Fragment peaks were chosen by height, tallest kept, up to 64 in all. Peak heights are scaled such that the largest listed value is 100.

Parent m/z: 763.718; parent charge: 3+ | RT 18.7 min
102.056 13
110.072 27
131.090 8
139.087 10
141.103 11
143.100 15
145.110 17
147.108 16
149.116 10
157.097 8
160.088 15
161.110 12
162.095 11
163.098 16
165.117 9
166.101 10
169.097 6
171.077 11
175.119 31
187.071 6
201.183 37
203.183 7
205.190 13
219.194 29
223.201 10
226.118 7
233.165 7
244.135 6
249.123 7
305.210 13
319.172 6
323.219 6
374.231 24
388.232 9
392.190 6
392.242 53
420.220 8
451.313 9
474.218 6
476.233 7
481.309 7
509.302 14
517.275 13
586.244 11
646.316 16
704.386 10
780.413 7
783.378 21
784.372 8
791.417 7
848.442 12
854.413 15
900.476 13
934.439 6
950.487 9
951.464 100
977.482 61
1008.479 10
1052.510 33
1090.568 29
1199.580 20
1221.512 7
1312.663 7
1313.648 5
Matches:
#1 [+304.2054]-SPTNSGELFTPAHEENVR, probability 99%
Mods: an iTRAQ 8-plex tag on the N-terminus
Chemical formula: C91[13C]7H153N28[15N]O34
Backbone bonds with an ion: 15 of 17
Stretches of unproven order: P2-N4
Fragment ions: y1 +R at 175.119 | y3 +NV at 388.232 | y4 +E at 517.275 | y5 +E at 646.316 | y6 +H at 783.378 | y6²⁺ at 392.190 | y7 +A at 854.413 | y8 +P at 951.464 | y8²⁺ at 476.233 | y9 +T at 1052.510 | y10 +F at 1199.580 | y11 +L at 1312.663 | b1 +[+304.2054]-S at 392.242 | b4 +PTN at 704.386 | b5 +S at 791.417 | b6 +G at 848.442 | b7 +E at 977.482 | b8 +L at 1090.568 | b16²⁺ at 1008.479 | y8-NH3 at 934.439 | y14-H2O²⁺ at 784.372 | internal PA-CO at 141.103 | internal PA at 169.097 | internal GE at 187.071 | internal FT at 249.123 | internal PTNSGE at 586.244 | imm. E at 102.056 | imm. H at 110.072 | tag ion at 305.210

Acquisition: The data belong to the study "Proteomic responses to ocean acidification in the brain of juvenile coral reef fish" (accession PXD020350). The sample material stems from Acanthochromis polyacanthus. Recorded for this sample: material: whole brain; time: juvenile, 5 weeks old; extract: protein, tryptic peptides, SCX fractionated; mixed channels: control and elevated CO2 (short-term, long-term, inter-generational) for sensitive and tolerant parental phenotypes. Digestion enzyme: trypsin. Data acquired on Q Exactive HF.